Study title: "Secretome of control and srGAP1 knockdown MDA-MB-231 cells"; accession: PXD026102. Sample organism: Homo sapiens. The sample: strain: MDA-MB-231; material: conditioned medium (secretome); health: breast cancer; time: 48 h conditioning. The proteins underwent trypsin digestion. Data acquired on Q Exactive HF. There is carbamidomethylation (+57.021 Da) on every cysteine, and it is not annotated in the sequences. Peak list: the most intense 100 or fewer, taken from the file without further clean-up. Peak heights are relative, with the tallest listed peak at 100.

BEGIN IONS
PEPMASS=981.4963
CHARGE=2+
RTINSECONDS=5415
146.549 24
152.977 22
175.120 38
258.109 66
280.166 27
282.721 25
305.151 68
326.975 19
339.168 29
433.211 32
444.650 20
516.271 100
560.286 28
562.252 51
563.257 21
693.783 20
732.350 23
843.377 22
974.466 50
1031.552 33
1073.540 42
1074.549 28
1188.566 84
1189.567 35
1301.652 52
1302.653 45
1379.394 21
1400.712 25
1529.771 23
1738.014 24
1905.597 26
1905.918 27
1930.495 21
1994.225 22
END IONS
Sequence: [Formyl]-YLQEVIDVLETDGHFR
Confidence: probable
Modifications: formylation on the N-terminus; Formula: C88H132N22O29; Precursor error: +12.7 ppm; Explained intensity: 67%; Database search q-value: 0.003; Protein's organism: Homo sapiens
Assignments:
- 175.120: y1
- 516.271: y4
- 732.350: y6
- 974.466: y8
- 1073.540: y9
- 1188.566: y10
- 1301.652: y11
- 1400.712: y12
- 1529.771: y13
- 305.151: b2
- 433.211: b3
- 562.252: b4
- 843.377: y7-H2O
- 258.109: int(QE)
- 563.257: b4 M+1
- 1074.549: y9 M+1
- 1189.567: y10 M+1
- 1302.653: y11 M+1